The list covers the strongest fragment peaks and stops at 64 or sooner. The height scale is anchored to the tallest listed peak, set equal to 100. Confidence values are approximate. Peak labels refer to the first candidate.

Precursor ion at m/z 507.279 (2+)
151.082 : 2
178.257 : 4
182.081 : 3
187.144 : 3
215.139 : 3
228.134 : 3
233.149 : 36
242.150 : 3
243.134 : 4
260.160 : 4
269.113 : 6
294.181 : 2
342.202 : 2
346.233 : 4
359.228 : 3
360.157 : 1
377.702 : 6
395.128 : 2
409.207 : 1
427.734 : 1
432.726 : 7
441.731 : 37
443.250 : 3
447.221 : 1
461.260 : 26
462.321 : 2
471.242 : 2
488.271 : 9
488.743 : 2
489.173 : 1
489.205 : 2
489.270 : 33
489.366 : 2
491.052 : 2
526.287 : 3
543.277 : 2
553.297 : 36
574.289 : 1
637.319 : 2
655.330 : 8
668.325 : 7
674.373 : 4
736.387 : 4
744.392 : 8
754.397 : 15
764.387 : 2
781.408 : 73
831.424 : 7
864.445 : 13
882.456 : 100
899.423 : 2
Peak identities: 215.139 = y2-H2O; 233.149 = y2; 346.233 = y3; 443.250 = y4-H2O; 461.260 = y4; 553.297 = b5; 668.325 = b6; 674.373 = y6; 764.387 = b7-NH3; 781.408 = b7; 864.445 = b8-H2O; 882.456 = b8
Candidate peptides: {"IPENVDITL": "45%", "LENPVDITL": "45%"}
The fragments do not clearly separate these candidates.
Measured neutral mass: 1012.543 Da
Probable second peptide in the scan: EPISVEVQL (2+), giving 260.160 = y2; 359.228 = y3; 488.271 = y4; 526.287 = b5; 655.330 = b6; 754.397 = b7

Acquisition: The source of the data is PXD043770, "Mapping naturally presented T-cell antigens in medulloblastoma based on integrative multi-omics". organism=Homo sapiens. Experimental condition: material: brain tumor tissue; clinical group: medulloblastoma; extract: HLA class I immunoprecipitation (W6/32). No protease step here; the peptides were measured undigested. How were the spectra acquired? On Orbitrap Fusion Lumos, using CID.